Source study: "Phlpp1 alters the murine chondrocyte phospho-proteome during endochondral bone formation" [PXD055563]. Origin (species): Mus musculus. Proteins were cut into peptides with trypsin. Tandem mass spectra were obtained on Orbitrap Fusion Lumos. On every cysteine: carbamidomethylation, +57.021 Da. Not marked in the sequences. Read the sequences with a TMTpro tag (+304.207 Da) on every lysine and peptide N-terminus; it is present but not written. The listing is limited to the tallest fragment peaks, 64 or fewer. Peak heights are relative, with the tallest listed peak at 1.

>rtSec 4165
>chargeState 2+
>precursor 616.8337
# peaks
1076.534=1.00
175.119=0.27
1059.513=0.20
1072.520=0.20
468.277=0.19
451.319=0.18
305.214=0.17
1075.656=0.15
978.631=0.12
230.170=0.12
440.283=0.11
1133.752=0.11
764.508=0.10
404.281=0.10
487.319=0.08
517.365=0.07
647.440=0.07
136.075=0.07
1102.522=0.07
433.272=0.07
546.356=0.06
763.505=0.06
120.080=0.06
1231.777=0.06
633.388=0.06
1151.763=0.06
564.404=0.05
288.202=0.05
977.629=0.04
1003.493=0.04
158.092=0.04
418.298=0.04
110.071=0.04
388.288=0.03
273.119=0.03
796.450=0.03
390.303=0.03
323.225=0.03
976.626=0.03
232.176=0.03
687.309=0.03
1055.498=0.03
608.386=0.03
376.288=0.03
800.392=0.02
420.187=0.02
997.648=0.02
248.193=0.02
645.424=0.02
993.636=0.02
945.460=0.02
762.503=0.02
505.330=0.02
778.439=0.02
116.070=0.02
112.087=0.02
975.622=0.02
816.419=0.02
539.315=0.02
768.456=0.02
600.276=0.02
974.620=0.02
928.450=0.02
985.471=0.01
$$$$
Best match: QLSYFDR
Confidence in the match: firm
Precursor error: +0.5 ppm | Intensity explained: 21% | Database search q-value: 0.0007 | Protein match: Tight junction protein 1 (Tjp1, P39447) | Order not fixed by the main ion series: F5-D6
Fragment annotation:
m/z 112.087: imm R-NH3
m/z 120.080: imm F
m/z 136.075: imm Y
m/z 158.092: y1-NH3
m/z 175.119: y1
m/z 273.119: y2-NH3
m/z 305.214: whole tag
m/z 420.187: y3-NH3
m/z 433.272: b1
m/z 546.356: b2
m/z 600.276: y4
m/z 633.388: b3
m/z 687.309: y5
m/z 768.456: a4
m/z 778.439: b4-H2O
m/z 796.450: b4
m/z 800.392: y6